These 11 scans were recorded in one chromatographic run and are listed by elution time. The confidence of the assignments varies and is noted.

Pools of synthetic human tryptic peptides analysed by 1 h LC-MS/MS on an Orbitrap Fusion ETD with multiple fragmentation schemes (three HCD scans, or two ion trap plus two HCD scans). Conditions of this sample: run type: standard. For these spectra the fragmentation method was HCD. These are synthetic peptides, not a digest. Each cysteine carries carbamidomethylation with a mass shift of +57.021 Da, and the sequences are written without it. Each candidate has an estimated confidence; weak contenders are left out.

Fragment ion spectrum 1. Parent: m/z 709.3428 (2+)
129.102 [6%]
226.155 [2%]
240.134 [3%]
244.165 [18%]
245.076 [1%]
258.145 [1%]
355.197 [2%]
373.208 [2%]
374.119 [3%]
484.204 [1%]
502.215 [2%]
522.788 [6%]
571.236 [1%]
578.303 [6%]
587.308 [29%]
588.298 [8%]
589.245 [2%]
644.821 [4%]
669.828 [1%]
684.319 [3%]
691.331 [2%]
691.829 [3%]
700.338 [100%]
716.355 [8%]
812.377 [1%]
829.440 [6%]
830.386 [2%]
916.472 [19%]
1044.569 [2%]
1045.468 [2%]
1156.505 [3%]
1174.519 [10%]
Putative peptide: EDEKSIQSQEPK
Probability correct: 99%
Alternatives: n/a
Backbone bonds with an ion: 9 of 11; Neutral mass: 1416.671 Da; Order taken from the database: S8-Q9, P11-K12
Identified fragments: y1-H2O (129.102), y2-H2O (226.155), internal-EK-H2O (240.134), y2 (244.165), b2 (245.076), internal-EK (258.145), y3-H2O (355.197), y3 (373.208), b3 (374.119), b4-H2O (484.204), b4 (502.215), y9++ (522.788), b5-H2O (571.236), y10-H2O++ (578.303), y10++ (587.308), y5 (588.298), b5 (589.245), y11++ (644.821), b6-H2O (684.319), parent-H2O++ (700.338), y6 (716.355), b7-H2O (812.377), y7 (829.440), b7 (830.386), y8 (916.472), y9 (1044.569), b10-H2O (1156.505), b10 (1174.519)

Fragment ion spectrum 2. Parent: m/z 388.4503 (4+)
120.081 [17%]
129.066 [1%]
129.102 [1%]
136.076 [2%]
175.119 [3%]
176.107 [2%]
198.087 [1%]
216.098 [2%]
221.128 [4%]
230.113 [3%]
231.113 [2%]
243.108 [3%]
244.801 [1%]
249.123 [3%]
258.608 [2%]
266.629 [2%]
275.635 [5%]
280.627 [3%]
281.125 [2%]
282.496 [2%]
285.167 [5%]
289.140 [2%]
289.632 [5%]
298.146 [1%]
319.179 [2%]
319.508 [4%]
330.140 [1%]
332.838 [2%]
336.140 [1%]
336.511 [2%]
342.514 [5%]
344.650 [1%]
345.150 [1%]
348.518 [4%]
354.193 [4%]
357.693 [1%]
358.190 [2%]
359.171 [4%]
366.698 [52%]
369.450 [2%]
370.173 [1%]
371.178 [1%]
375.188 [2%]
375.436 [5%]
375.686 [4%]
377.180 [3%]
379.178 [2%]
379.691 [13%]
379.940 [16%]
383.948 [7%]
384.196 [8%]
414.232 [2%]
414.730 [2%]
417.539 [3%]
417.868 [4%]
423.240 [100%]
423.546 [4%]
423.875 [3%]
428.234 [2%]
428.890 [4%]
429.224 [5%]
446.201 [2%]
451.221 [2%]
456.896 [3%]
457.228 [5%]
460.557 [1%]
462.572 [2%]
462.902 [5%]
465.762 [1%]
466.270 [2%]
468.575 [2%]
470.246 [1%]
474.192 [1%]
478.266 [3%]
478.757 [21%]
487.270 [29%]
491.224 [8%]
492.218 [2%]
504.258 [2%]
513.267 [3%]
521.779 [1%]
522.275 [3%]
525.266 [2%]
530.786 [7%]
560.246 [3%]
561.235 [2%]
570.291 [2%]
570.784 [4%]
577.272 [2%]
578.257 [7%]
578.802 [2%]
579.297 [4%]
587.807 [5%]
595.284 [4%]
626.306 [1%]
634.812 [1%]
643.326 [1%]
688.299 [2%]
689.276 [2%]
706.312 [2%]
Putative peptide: FTQNSQLYTHRR
Probability correct: 99%
Alternatives: n/a
Backbone bonds with an ion: 9 of 11; Neutral mass: 1549.772 Da; Order taken from the database: T9-R11
Identified fragments: immonium F (120.081), immonium Y (136.076), y1 (175.119), internal-SQ-H2O (198.087), internal-SQ (216.098), a2 (221.128), internal-TQ (230.113), b2-H2O (231.113), internal-QN (243.108), y5+++ (244.801), b2 (249.123), y6+++ (282.496), y4++ (285.167), internal-QNS (330.140), y8+++ (354.193), y5-H2O++ (357.693), b3-H2O (359.171), y5++ (366.698), b3 (377.180), parent-H2O++++ (383.948), parent-NH3++++ (384.196), y6-H2O++ (414.232), y6-NH3++ (414.730), y6++ (423.240), y11+++ (468.575), y7-H2O++ (478.266), y7-NH3++ (478.757), y7++ (487.270), b4 (491.224), y8-H2O++ (521.779), y8-NH3++ (522.275), y8++ (530.786), b5-H2O (560.246), b5-NH3 (561.235), b5 (578.257), y9-H2O++ (578.802), y9-NH3++ (579.297), y9++ (587.807), y10-NH3++ (643.326), b6-H2O (688.299), b6 (706.312)

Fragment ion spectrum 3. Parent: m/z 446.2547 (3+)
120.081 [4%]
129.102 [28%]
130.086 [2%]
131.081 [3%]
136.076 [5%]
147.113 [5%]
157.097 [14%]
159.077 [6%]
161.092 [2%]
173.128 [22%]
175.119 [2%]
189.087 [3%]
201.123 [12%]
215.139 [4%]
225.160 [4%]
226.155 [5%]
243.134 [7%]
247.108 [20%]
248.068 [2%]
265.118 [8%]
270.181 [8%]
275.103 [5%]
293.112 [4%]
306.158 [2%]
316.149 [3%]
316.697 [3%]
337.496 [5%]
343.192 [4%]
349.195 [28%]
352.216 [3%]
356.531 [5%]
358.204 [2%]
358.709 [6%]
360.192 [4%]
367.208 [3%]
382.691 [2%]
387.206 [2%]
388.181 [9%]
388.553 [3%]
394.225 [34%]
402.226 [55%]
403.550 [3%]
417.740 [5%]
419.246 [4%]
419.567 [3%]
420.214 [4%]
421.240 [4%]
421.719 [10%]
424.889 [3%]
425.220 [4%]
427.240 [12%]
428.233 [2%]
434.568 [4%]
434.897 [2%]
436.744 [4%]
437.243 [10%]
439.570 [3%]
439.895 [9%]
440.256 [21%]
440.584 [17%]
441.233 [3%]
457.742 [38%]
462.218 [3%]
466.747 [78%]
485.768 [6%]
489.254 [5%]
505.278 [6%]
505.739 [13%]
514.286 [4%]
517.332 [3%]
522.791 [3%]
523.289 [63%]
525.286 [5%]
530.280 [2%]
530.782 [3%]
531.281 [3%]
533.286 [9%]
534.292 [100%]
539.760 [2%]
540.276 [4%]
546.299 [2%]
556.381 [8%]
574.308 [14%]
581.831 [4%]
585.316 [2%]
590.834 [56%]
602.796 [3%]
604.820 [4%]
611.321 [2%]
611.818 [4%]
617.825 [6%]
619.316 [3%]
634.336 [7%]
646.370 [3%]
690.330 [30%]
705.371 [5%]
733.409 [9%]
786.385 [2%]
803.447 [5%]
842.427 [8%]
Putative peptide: GVLPKHATNIMR
Probability correct: 99%
Alternatives: n/a
Backbone bonds with an ion: 10 of 11; Neutral mass: 1335.742 Da; Order taken from the database: G1-V2
Identified fragments: a2 (129.102), b2 (157.097), y1 (175.119), b3 (270.181), y2 (306.158), b6++ (316.697), b7++ (352.216), y9+++ (356.531), b8-NH3++ (394.225), y3 (419.246), y7++ (421.719), parent-H2O+++ (440.256), parent-NH3+++ (440.584), y8++ (485.768), y9-H2O++ (525.286), y4 (533.286), y9++ (534.292), y10++ (590.834), y5 (634.336), y6 (705.371), y7 (842.427)

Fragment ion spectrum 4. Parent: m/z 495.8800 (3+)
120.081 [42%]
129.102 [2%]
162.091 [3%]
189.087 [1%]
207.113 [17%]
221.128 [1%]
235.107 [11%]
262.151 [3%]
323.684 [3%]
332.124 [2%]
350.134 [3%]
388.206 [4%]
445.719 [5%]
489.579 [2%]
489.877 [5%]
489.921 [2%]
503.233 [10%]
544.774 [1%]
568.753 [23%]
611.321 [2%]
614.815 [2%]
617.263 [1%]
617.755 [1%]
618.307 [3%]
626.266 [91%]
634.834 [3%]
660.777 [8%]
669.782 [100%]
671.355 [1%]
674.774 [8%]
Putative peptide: FSDMDDEVRESR
Probability correct: 99%
Alternatives: n/a
Backbone bonds with an ion: 8 of 11; Neutral mass: 1484.618 Da; Order taken from the database: V8-E10, S11-R12
Identified fragments: immonium F (120.081), a2 (207.113), b2 (235.107), y2 (262.151), y5++ (323.684), b3-H2O (332.124), b3 (350.134), y6++ (388.206), y7++ (445.719), parent-H2O+++ (489.877), y8++ (503.233), y9++ (568.753), y10-H2O++ (617.263), y10-NH3++ (617.755), y10++ (626.266), y11-H2O++ (660.777), y11++ (669.782)

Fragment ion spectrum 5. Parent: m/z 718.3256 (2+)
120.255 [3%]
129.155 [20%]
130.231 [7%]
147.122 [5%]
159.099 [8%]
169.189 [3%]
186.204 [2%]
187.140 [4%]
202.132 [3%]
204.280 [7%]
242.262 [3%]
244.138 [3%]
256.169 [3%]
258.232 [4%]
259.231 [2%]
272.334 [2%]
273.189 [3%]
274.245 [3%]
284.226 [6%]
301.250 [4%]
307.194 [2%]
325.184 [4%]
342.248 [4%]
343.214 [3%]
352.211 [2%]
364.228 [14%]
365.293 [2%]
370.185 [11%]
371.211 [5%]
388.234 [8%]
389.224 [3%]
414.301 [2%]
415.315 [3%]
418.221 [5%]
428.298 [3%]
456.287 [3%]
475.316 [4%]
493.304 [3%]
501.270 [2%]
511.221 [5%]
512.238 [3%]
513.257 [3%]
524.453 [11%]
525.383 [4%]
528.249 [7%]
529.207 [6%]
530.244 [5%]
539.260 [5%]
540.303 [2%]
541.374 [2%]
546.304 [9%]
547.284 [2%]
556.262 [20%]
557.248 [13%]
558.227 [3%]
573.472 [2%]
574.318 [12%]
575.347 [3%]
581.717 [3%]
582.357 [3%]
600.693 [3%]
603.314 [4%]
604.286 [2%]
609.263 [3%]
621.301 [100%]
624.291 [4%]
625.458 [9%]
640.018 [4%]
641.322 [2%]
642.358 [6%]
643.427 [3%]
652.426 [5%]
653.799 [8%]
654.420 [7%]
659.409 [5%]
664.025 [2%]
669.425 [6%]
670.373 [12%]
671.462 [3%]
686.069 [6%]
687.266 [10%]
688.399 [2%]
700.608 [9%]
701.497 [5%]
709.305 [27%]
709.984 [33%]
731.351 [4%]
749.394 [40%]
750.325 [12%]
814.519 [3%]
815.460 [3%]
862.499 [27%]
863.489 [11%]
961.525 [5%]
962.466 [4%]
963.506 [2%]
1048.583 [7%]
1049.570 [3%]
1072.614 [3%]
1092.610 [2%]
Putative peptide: EGSNWLKPCCGK
Probability correct: 60%
Alternatives: something else (confidence 40%)
Neutral mass: 1434.637 Da
Identified fragments: y11++ (653.799)

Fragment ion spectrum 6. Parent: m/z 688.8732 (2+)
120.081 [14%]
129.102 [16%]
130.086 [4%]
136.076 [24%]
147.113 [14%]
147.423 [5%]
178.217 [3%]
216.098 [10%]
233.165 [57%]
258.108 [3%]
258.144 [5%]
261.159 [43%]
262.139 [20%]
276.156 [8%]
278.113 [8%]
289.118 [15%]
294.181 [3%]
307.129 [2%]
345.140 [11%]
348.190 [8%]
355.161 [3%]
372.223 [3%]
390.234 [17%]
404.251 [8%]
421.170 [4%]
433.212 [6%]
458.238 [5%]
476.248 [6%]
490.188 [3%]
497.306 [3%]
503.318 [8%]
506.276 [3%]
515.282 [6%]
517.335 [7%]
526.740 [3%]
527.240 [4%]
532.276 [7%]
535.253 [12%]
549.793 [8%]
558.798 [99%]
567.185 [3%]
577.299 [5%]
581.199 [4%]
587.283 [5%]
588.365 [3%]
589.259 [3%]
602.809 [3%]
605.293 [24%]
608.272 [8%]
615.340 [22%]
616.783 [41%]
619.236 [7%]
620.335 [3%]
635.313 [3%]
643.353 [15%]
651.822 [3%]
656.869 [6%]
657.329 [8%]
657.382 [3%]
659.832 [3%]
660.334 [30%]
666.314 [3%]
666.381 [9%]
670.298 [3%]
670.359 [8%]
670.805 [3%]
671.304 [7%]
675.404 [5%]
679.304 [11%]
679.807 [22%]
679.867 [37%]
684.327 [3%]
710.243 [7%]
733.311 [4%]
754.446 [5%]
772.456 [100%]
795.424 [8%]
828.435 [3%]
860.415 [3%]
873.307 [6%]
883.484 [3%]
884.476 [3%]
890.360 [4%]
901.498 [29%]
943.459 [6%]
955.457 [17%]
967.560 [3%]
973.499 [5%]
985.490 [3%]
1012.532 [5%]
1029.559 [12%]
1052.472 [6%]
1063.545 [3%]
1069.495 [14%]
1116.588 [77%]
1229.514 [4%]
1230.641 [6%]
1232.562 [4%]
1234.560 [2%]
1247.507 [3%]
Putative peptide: FLSQEPSALKEK
Probability correct: 99%
Alternatives: n/a
Backbone bonds with an ion: 10 of 11; Neutral mass: 1375.732 Da; Order taken from the database: S7-A8
Identified fragments: immonium F (120.081), y1-H2O (129.102), y1-NH3 (130.086), y1 (147.113), internal-SQ (216.098), a2 (233.165), internal-QE (258.108), y2-H2O (258.144), b2 (261.159), y2 (276.156), internal-SQE (345.140), b3 (348.190), internal-QEP (355.161), y3 (404.251), b4-H2O (458.238), b4 (476.248), internal-PSALK (497.306), y9-H2O++ (506.276), y9++ (515.282), y4 (517.335), y10-H2O++ (549.793), y10++ (558.798), a5 (577.299), b5-H2O (587.283), b5 (605.293), y11++ (615.340), y6 (675.404), parent-H2O++ (679.867), y7-H2O (754.446), y7 (772.456), b8 (860.415), y8-H2O (883.484), y8-NH3 (884.476), y8 (901.498), b9 (973.499), y9-NH3 (1012.532), y9 (1029.559), y10 (1116.588), b11 (1230.641)

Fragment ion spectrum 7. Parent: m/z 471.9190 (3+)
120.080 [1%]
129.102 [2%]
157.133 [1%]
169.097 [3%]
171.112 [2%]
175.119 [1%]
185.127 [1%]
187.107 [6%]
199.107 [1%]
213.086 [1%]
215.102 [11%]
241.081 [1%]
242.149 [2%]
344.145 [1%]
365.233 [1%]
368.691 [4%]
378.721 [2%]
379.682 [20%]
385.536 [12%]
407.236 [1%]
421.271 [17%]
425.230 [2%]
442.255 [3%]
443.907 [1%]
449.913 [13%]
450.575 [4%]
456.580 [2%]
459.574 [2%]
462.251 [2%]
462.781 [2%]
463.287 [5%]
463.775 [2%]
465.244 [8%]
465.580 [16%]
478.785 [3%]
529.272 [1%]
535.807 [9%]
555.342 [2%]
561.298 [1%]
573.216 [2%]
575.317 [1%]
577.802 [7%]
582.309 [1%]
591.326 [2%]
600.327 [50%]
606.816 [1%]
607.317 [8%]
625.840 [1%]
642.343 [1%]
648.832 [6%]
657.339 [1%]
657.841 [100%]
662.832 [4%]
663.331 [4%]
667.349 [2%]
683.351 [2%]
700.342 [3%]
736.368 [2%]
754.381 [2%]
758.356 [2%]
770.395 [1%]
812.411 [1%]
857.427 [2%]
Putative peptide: VDENDIRALNVR
Probability correct: 99%
Alternatives: n/a
Backbone bonds with an ion: 6 of 11; Neutral mass: 1412.735 Da; Order taken from the database: I6-V11
Identified fragments: internal-AL-CO (157.133), y1 (175.119), internal-AL (185.127), a2 (187.107), b2 (215.102), b3 (344.145), y7++ (421.271), y8++ (478.785), y9++ (535.807), b5 (573.216), y10-H2O++ (591.326), y10++ (600.327), y11-H2O++ (648.832), y11++ (657.841)

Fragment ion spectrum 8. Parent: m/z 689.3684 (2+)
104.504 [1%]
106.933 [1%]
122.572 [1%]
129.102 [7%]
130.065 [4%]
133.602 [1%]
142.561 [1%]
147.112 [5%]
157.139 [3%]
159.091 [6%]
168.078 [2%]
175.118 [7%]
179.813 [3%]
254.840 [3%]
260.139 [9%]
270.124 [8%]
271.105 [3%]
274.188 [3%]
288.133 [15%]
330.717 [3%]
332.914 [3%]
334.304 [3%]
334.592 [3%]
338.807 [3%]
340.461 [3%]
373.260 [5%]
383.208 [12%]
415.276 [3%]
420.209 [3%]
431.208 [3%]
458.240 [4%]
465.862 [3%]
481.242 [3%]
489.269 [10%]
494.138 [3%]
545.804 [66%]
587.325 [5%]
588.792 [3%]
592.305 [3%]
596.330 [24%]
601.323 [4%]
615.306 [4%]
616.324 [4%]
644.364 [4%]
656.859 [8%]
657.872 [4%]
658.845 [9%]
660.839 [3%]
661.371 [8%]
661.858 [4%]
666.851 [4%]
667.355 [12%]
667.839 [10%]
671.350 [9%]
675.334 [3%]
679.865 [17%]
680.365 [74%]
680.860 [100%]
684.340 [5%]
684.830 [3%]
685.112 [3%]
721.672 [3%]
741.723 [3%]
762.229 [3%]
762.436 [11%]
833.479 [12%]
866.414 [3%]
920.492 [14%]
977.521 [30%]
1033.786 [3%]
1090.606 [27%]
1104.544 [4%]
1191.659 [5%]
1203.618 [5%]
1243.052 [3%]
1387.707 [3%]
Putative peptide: WTLGSATCKVVR
Probability correct: 99%
Alternatives: n/a
Backbone bonds with an ion: 10 of 11; Neutral mass: 1376.722 Da; Order taken from the database: C8-K9
Identified fragments: immonium W (159.091), y1 (175.118), a2 (260.139), b2-H2O (270.124), y2 (274.188), b2 (288.133), y3 (373.260), b3-H2O (383.208), b4 (458.240), y9++ (489.269), y10++ (545.804), y11-H2O++ (587.325), y11++ (596.330), y5-NH3 (644.364), y5 (661.371), parent-H2O++ (680.365), parent-NH3++ (680.860), y6 (762.436), y7 (833.479), y8 (920.492), y9 (977.521), y10 (1090.606), b10 (1104.544), y11 (1191.659), b11 (1203.618)

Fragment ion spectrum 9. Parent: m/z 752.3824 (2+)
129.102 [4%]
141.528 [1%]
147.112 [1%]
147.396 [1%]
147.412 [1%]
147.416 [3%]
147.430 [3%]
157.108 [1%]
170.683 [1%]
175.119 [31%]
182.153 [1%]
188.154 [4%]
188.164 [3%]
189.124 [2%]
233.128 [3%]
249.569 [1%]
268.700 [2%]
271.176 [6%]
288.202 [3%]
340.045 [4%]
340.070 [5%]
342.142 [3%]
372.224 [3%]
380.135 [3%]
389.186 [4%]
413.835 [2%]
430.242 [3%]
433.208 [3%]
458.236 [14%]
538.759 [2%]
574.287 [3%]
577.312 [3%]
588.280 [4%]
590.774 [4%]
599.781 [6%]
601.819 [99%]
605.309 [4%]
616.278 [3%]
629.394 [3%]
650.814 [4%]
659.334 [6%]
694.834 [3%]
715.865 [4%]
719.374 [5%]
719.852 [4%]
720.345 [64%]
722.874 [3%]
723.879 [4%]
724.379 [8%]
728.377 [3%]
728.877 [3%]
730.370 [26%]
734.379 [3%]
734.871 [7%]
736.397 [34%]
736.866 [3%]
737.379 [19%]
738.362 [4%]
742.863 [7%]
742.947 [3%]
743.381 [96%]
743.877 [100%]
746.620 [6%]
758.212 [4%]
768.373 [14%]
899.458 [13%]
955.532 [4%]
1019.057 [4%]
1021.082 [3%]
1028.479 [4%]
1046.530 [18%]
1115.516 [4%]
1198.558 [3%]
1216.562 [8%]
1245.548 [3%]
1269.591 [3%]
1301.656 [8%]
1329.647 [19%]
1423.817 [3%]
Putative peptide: VSDRFYPYSTIR
Probability correct: 99%
Alternatives: n/a
Backbone bonds with an ion: 10 of 11; Neutral mass: 1502.750 Da; Order taken from the database: V1-S2
Identified fragments: y1-H2O (157.108), y1 (175.119), y2-NH3 (271.176), y2 (288.202), y3-NH3 (372.224), a4 (430.242), b7++ (433.208), b4 (458.236), a5 (577.312), b5-NH3 (588.280), b10-H2O++ (599.781), y9++ (601.819), b5 (605.309), y10-NH3++ (650.814), y10++ (659.334), y6-NH3 (719.374), y6 (736.397), parent-H2O++ (743.381), parent-NH3++ (743.877), b6 (768.373), y7 (899.458), b8 (1028.479), y8 (1046.530), b9 (1115.516), b10-H2O (1198.558), b10 (1216.562), a11 (1301.656), b11 (1329.647)

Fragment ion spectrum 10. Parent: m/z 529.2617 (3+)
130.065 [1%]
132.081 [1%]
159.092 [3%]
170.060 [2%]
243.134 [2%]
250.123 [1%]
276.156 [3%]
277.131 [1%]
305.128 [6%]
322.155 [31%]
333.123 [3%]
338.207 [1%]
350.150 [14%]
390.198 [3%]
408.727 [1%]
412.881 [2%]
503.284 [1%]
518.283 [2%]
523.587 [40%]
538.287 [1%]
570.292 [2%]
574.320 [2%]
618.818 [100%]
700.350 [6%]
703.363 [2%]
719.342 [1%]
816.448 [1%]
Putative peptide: WYPGCKYLLEEK
Probability correct: 90%
Alternatives: n/a
Backbone bonds with an ion: 5 of 11; Neutral mass: 1584.763 Da; Order taken from the database: G4-L8, L9-E10, E11-K12
Identified fragments: immonium W (159.092), internal-LE (243.134), y2 (276.156), a2 (322.155), b2 (350.150), y10+++ (412.881), y4 (518.283), parent-NH3+++ (523.587), y9++ (570.292), y10++ (618.818), y11++ (700.350)

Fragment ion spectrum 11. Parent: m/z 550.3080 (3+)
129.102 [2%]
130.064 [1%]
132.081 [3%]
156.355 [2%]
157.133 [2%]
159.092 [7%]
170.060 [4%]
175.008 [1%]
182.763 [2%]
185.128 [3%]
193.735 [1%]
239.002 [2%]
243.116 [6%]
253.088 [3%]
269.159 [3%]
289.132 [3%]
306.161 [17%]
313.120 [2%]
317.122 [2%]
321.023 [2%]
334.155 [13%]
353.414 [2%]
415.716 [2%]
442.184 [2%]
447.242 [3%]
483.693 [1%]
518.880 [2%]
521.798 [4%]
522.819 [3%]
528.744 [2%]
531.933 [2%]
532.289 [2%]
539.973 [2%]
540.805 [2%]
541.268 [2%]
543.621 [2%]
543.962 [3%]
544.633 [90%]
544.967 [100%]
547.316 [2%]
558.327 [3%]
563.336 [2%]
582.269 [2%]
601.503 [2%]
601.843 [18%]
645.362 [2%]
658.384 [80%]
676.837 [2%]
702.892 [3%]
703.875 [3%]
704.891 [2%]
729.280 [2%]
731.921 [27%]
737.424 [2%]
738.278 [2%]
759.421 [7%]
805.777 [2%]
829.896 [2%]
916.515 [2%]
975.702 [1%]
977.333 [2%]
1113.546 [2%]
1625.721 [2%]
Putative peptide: WFLSPRWILQFR
Probability correct: 90%
Alternatives: n/a
Backbone bonds with an ion: 5 of 11; Neutral mass: 1647.902 Da; Order taken from the database: P5-I8, L9-R12
Identified fragments: immonium W (159.092), a2 (306.161), b2 (334.155), b3 (447.242), parent-NH3+++ (544.633), parent-NH3+++ isotope (544.967), y8++ (558.327), y4 (563.336), y9++ (601.843), y10++ (658.384), y11++ (731.921)